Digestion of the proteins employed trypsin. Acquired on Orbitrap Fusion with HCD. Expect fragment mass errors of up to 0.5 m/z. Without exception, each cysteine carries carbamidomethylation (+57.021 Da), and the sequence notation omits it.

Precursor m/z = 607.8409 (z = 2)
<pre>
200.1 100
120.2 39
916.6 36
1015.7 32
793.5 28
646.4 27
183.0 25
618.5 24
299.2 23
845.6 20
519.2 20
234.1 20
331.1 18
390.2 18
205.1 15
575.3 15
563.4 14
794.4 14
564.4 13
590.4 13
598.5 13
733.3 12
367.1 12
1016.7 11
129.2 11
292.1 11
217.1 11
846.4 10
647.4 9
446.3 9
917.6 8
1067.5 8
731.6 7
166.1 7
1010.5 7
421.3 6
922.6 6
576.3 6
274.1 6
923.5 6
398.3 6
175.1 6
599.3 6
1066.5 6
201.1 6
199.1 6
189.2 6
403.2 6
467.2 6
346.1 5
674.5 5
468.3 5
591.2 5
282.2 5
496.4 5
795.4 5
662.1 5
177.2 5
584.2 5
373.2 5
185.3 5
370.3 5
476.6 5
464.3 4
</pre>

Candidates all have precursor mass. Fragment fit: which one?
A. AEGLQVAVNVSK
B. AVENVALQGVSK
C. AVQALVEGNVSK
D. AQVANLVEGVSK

Option D, AQVANLVEGVSK. Matches among the b and y ions: 3 for A, 3 for B, 6 for C and 11 for D.

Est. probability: 0.99
Ion assignments: b2 200.1, y9 916.6, y10 1015.7, b2-17 183.0, y6 618.5, b3 299.2, y8 845.6, y5 519.2, y2 234.1, y4 390.2, y10 isotope 1016.7, y1-18 129.2, y2-17 217.1, y8 isotope 846.4, y9 isotope 917.6, y7 731.6, b5-17 467.2, b3-17 282.2, y4-17 373.2, b4 370.3